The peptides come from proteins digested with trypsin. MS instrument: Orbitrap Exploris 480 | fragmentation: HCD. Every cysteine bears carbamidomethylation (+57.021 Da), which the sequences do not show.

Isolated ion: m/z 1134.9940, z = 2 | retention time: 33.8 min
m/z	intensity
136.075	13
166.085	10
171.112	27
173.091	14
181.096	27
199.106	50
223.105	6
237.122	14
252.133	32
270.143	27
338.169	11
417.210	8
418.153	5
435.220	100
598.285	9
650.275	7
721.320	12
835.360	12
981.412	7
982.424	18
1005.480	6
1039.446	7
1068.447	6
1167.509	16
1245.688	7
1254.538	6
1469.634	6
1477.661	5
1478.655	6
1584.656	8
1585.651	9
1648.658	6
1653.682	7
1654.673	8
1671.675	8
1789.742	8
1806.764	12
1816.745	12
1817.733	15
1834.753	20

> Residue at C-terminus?
It is phenylalanine (F).

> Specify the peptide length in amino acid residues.
It has 21 residues.

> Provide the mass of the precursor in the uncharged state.
By the relation M = (m/z − 1.00728) × 2, M is 2267.973 Da.

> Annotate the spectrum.
y1 +F at 166.085; y2 +A at 237.122; y3 +T at 338.169; y4 +P at 435.220; y5 +Y at 598.285; b7 at 721.320; b8 +N at 835.360; b9 +F at 982.424; b10 +G at 1039.446; b11 +Q at 1167.509; b12 +S at 1254.538; b14 +TN at 1469.634; b15 +D at 1584.656; b16 +S at 1671.675; b17 +Y at 1834.753; y4-H2O at 417.210; b16-H2O at 1653.682; b16-NH3 at 1654.673; b17-H2O at 1816.745; b17-NH3 at 1817.733; a17 at 1806.764; int(PT-CO) at 171.112; int(TA) at 173.091; int(PT-H2O) at 181.096; int(PT) at 199.106; int(PTA-H2O) at 252.133; int(PTA) at 270.143; int(STND) at 418.153; immonium Y at 136.075; b15 iso1 at 1585.651

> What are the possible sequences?
1) VSPNDHANFGQSTNDSYPTAF (99%)

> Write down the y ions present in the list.
y1, y2, y3, y4 and y5.